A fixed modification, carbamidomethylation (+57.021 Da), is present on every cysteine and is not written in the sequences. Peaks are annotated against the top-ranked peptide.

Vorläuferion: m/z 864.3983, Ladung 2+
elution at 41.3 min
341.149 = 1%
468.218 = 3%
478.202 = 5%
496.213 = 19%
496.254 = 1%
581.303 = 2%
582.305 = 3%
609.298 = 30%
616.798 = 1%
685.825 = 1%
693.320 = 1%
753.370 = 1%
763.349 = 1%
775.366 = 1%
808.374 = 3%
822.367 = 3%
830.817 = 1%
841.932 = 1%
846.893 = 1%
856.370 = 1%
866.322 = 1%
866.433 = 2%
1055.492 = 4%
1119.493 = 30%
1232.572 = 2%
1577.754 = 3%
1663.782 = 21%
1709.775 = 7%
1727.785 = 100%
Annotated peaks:
* 341.149 = b4-18
* 468.218 = a5
* 478.202 = b5-18
* 496.213 = b5
* 581.303 = a6
* 609.298 = b6
* 616.798 = y10^2
* 693.320 = y5
* 822.367 = y6
* 1055.492 = y9-64
* 1119.493 = y9
* 1232.572 = y10
* 1727.785 = precursor
Candidate peptides:
1. (ac)-AGTSHIPAEEM(ox)EELR | 90%
Modified residues: acetylation on the N-terminus and oxidation on M11 | Elemental formula: C71H114N20O28S | Intensity explained: 80% | Backbone bonds with an ion: 4 of 14 | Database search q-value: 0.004

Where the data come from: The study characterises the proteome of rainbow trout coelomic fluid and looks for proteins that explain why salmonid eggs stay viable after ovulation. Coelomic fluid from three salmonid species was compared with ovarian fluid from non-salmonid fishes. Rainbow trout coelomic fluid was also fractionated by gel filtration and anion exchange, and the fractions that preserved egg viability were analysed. Protein cleavage by trypsin. Source instrument: timsTOF Pro.